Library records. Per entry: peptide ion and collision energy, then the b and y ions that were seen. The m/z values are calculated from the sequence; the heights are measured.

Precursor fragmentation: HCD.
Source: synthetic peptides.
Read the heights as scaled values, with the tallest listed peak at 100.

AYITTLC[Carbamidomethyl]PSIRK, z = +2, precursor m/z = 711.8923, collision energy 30
147.113 9 y1
235.108 71 b2
303.214 7 y2
348.192 19 b3
380.710 5 y6(2+)
416.298 2 y3
449.239 12 b4
487.776 9 y8(2+)
538.300 31 y9(2+)
550.287 11 b5
594.842 27 y10(2+)
600.383 57 y5
676.374 6 y11(2+)
760.413 72 y6
873.497 45 y7
974.545 51 y8
1075.593 100 y9
1188.677 26 y10
1276.672 3 b11

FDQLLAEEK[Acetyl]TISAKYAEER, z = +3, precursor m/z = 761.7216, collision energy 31
175.119 22 y1
263.103 35 b2
304.162 18 y2
391.161 84 b3
504.241 29 y4
617.329 6 b5
667.305 31 y5
669.357 7 y11(2+)
733.878 22 y12(2+)
795.400 10 y6
798.399 40 y13(2+)
833.918 100 y14(2+)
866.437 27 y7
890.462 40 y15(2+)
947.002 20 y16(2+)
953.469 63 y8
1066.553 29 y9
1068.545 7 y18(2+)
1167.600 39 y10
1337.706 9 y11

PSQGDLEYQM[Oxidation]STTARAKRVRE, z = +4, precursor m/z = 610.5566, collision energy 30
148.060 7 y1
185.092 20 b2
313.151 6 b3
370.172 1 b4
474.593 3 y12(3+)
485.199 8 b5
517.279 4 y13(3+)
571.634 11 y14(3+)
598.283 4 b6
614.648 15 y15(3+)
652.342 17 y16(3+)
690.685 4 y17(3+)
709.692 59 y18(3+)
711.386 7 y12(2+)
727.326 8 b7
752.378 68 y19(3+)
764.722 3 b20(3+)
781.389 100 y20(3+)
856.947 7 y14(2+)
1064.034 4 y18(2+)

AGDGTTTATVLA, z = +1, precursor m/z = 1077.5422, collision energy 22
575.340 13 y6
604.257 12 b7
675.294 29 b8
776.342 37 b9
875.411 98 b10
988.495 100 b11

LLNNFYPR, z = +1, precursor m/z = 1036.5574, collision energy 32
175.119 31 y1
227.175 22 b2
272.172 100 y2
341.218 18 b3
435.235 31 y3
455.261 54 b4
582.303 38 y4
602.330 97 b5
696.346 33 y5
765.393 41 b6